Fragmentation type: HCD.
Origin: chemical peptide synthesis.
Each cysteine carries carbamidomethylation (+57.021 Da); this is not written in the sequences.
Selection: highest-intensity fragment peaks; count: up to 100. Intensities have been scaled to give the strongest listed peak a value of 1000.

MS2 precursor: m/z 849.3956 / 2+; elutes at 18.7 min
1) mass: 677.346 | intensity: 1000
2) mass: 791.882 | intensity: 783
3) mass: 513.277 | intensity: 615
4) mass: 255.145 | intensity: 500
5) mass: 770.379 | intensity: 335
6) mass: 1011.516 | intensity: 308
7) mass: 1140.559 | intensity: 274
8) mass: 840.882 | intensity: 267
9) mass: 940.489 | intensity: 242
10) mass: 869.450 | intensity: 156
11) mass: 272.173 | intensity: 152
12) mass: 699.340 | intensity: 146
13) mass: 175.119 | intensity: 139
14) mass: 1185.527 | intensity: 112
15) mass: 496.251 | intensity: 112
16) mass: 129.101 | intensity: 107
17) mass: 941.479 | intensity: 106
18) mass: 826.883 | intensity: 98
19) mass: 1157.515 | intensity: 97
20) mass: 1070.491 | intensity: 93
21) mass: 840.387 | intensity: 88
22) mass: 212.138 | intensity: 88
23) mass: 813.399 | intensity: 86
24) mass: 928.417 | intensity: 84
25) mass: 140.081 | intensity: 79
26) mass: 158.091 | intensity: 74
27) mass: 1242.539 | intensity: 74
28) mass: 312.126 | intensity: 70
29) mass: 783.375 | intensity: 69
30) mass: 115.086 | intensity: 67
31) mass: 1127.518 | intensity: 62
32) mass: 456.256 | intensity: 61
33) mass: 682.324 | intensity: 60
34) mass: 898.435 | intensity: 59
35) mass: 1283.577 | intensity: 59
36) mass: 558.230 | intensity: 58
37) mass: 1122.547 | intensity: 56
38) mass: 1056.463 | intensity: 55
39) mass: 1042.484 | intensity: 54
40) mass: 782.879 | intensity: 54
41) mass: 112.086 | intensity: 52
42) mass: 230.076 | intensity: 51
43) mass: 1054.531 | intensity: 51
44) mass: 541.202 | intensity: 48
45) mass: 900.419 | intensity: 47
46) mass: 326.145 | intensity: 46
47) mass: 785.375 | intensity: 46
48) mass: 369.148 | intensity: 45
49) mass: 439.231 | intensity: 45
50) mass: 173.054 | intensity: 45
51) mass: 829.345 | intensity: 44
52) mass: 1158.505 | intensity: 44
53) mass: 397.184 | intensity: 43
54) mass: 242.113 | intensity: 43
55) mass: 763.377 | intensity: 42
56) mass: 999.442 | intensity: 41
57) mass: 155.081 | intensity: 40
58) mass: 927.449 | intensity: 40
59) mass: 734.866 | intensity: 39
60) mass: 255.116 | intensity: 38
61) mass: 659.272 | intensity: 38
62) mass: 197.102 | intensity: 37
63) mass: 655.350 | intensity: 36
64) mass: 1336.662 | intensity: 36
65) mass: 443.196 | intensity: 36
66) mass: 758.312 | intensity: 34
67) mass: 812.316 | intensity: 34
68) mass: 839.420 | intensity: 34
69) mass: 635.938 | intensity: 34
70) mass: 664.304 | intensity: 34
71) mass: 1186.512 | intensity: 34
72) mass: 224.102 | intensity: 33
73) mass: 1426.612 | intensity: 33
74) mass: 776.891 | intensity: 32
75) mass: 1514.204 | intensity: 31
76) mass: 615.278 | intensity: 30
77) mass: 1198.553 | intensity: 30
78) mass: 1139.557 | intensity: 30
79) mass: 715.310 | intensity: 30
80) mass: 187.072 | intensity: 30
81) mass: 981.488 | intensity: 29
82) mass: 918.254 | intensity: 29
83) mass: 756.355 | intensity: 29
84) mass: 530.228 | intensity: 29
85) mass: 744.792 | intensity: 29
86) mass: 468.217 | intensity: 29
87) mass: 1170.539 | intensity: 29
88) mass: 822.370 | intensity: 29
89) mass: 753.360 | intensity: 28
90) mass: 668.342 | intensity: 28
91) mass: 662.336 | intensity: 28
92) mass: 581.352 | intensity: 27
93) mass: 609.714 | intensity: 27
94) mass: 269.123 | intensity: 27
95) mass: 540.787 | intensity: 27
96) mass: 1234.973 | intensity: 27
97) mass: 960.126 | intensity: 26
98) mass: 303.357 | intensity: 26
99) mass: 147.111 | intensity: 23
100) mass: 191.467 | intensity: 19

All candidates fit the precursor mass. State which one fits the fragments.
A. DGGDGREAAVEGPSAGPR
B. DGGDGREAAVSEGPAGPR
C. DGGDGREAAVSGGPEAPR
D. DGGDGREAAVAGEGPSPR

D, DGGDGREAAVAGEGPSPR. Matched b and y ions: 18 for A, 18 for B, 18 for C and 25 for D.

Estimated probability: 0.99
Fragment annotation:
- 677.346: y14 2+
- 791.882: y17 2+
- 513.277: y5
- 255.145: y2-NH3
- 770.379: y8
- 1011.516: y11
- 1140.559: y12
- 840.882: parent-NH3 2+
- 940.489: y10
- 869.450: y9
- 272.173: y2
- 699.340: y7
- 175.119: y1
- 1185.527: b13
- 496.251: y5-NH3
- 1157.515: a13
- 840.387: parent-H2O 2+
- 928.417: b10
- 158.091: y1-NH3
- 1242.539: b14
- 783.375: y17-NH3 2+
- 456.256: y4
- 682.324: y7-NH3
- 558.230: b6
- 1122.547: y12-H2O
- 1056.463: b12
- 782.879: y17-H2O 2+
- 112.086: Imm-R-NH3
- 230.076: b3
- 541.202: b6-NH3
- 900.419: a10
- 439.231: y4-NH3
- 173.054: b2
- 829.345: b9
- 242.113: int GPS
- 763.377: y16 2+
- 999.442: b11
- 155.081: int GP
- 734.866: y15 2+
- 1336.662: y14-NH3
- 758.312: b8
- 812.316: b9-NH3
- 224.102: int GPS-H2O
- 1426.612: b16
- 187.072: int GE
- 530.228: a6
- 753.360: y8-NH3
- 668.342: y14-H2O 2+